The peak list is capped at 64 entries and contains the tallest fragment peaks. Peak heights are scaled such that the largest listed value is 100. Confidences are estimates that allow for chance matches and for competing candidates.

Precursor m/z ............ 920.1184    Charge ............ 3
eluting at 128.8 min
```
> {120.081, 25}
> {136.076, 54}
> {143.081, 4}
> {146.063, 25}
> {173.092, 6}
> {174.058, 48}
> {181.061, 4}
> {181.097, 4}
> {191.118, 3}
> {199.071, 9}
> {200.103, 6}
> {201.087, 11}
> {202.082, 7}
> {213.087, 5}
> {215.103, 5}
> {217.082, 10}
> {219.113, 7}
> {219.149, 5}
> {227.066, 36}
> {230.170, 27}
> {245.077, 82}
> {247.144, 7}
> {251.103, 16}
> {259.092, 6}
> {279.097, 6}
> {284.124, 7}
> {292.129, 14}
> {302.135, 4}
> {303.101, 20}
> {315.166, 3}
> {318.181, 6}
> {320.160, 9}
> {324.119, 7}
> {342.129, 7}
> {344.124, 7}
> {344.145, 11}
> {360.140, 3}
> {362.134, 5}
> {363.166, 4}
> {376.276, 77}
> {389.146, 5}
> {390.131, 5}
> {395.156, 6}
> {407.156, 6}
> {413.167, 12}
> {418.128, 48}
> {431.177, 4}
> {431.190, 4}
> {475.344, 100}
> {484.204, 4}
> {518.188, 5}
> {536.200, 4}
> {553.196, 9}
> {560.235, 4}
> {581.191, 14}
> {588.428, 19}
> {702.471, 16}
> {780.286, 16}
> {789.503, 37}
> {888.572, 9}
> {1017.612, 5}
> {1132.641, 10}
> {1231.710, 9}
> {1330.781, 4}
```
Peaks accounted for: y2 at 475.344, int. ED at 245.077, y1 at 376.276, immonium Y at 136.076, b1 at 174.058, b3 at 418.128, y5 at 789.503, int. ED-H2O at 227.066, whole tag at 230.170, immonium F at 120.081, a1 at 146.063, b2 at 303.101, y3 at 588.428, y4 at 702.471, int. DY-CO at 251.103, b6 at 780.286, int. YQ at 292.129, b4 at 581.191, int. VDE at 344.145, int. AE at 201.087, y8 at 1132.641, int. ED-CO at 217.082, y6 at 888.572, y9 at 1231.710, int. TAF at 320.160, a4 at 553.196, int. SN at 202.082, int. EET-H2O at 342.129, int. ETA-H2O at 284.124, int. AF at 219.113, int. FV at 247.144, int. DY at 279.097, int. DYQ at 407.156, int. QA at 200.103, int. EE at 259.092, int. AFV at 318.181, int. TA at 173.092, a3 at 390.131, int. VD at 215.103, int. FV-CO at 219.149, y7 at 1017.612, int. YQA at 363.166, int. ETA at 302.135, int. AA at 143.081, int. EDYQ at 536.200, int. AEET at 431.177, y10 at 1330.781, int. EET at 360.140, int. SNI at 315.166, int. AF-CO at 191.118
Peptide: (ac)-MEDYQAAEETAFVVDEVSNIVK(tmt)
ID confidence: very strong
Competing matches: none in contention
Modifications: acetylation on the N-terminus and a TMT 6/10/11-plex tag on K22 | Molecular formula: C118[13C]4H189N26[15N]O43S | Monoisotopic mass: 2757.3258 Da | Bonds covered: 15 of 21

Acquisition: The biological source of the sample is Homo sapiens. Sample details: run type: fraction series; material: cells; fraction: 1. The proteins were cleaved with trypsin. Run on Q Exactive HF, fragmented with HCD.